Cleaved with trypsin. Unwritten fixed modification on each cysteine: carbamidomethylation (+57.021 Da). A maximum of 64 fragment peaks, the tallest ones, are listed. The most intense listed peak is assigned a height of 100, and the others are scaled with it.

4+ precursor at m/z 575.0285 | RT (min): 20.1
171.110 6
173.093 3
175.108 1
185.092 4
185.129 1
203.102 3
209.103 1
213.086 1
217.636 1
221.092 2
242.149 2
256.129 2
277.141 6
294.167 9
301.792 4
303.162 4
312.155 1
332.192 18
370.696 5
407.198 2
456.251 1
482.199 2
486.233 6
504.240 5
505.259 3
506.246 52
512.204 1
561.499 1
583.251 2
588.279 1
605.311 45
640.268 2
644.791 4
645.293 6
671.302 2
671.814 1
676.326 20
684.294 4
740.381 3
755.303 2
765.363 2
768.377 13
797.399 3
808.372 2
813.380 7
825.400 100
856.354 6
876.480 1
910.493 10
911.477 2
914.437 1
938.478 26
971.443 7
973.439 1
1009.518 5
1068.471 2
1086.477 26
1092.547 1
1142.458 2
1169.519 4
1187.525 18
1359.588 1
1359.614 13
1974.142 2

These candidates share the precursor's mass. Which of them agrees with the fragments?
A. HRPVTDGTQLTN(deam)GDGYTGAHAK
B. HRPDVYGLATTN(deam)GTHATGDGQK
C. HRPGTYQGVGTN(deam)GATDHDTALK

Answer: B
Ion matches (b and y): 1 for A, 22 for B and 1 for C.

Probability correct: 99%
Peak identities:
ion	m/z
int(AT)	173.093
int(TT-CO)	175.108
int(PD-CO)	185.092
int(LA)	185.129
int(TT)	203.102
int(HA)	209.103
int(PD)	213.086
int(YG)	221.092
int(GLA)	242.149
b2-NH3	277.141
b2	294.167
b5^2	303.162
int(PDV)	312.155
y3	332.192
y8^2	407.198
y10^2	486.233
y5	504.240
b9^2	505.259
b4	506.246
b5	605.311
y13^2	644.791
y14-H2O^2	671.302
y7	676.326
a6	740.381
y16^2	765.363
b6	768.377
a7	797.399
b7-NH3	808.372
y8	813.380
b7	825.400
a8	910.493
y9	914.437
b8	938.478
y10	971.443
b9	1009.518
y11-H2O	1068.471
y11	1086.477
b10-H2O	1092.547
y12-H2O	1169.519
y12	1187.525
y14	1359.614